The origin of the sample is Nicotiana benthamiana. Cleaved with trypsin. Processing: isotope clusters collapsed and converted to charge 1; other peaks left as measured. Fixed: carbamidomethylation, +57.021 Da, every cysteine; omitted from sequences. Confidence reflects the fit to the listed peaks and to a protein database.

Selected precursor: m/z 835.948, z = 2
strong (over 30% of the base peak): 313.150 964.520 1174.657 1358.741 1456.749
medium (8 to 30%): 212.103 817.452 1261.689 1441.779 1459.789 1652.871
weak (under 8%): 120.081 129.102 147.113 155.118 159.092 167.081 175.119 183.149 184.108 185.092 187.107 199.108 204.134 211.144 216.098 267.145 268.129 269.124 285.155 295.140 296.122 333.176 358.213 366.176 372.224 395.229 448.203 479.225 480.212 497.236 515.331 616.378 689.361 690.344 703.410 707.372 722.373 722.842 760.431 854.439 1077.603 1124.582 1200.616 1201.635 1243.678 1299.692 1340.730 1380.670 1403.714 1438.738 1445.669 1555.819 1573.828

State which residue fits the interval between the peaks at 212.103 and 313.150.
The gap equals 101.047 and corresponds to threonine (T), which has a residue mass of 101.048.

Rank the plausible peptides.
PNTPSPIFGGSTGGLLR - 99%

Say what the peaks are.
120.081 → Imm-F
167.081 → internal PS-H2O
175.119 → y1
183.149 → internal PI-CO
184.108 → a2
185.092 → internal PS
199.108 → internal TP
211.144 → internal PI
212.103 → b2
216.098 → internal NT
285.155 → a3
295.140 → b3-H2O
296.122 → b3-NH3
313.150 → b3
358.213 → internal PIF
395.229 → internal PSPI
479.225 → b5-H2O
480.212 → b5-NH3
497.236 → b5
515.331 → y5
616.378 → y6
689.361 → b7-H2O
690.344 → b7-NH3
703.410 → y7
707.372 → b7
760.431 → y8
817.452 → y9
854.439 → b8
964.520 → y10
1077.603 → y11
1174.657 → y12
1243.678 → y13-H2O
1261.689 → y13
1340.730 → y14-H2O
1358.741 → y14
1441.779 → y15-H2O
1459.789 → y15
1555.819 → y16-H2O
1573.828 → y16

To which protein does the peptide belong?
Photosystem I reaction center subunit II, chloroplastic (psaD, P29302, Nicotiana sylvestris), residues 70 to 86; it is shared, with other genes numbering 1.

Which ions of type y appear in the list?
y1, y5, y6, y7, y8, y9, y10, y11, y12, y13, y14, y15 and y16.

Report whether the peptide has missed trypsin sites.
It has none.